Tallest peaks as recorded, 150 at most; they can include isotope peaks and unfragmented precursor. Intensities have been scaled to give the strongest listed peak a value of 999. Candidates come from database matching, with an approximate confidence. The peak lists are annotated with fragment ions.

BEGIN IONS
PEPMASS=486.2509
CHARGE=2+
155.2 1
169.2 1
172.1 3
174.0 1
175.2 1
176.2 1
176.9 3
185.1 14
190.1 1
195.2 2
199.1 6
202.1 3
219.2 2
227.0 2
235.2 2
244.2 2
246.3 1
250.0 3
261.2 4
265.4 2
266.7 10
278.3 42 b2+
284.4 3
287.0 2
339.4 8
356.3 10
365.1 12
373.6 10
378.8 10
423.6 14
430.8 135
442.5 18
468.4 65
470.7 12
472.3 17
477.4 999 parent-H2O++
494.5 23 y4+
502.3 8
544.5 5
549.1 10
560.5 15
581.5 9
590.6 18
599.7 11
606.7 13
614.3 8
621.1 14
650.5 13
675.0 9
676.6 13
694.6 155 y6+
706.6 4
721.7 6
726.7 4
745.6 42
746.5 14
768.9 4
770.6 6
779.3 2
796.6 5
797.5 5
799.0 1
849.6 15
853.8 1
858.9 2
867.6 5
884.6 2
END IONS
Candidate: SW(kyn)SLATFR
Estimated probability: 0.90
PTMs: oxidation to kynurenine on W2 | Error: +0.0 ppm | Protein: Plectin (PLEC, Q15149) | Protein's organism: Homo sapiens | Neutral mass: 970.487 Da

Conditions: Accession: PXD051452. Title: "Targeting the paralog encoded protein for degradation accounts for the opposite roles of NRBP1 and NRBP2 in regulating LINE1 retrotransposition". Sample from Homo sapiens. Recorded for this sample: strain: MCF-7; material: cells; extract: immunoprecipitate, in-gel trypsin digest. The sample was digested using trypsin. MS2 resolution: low (0.5 m/z tolerance).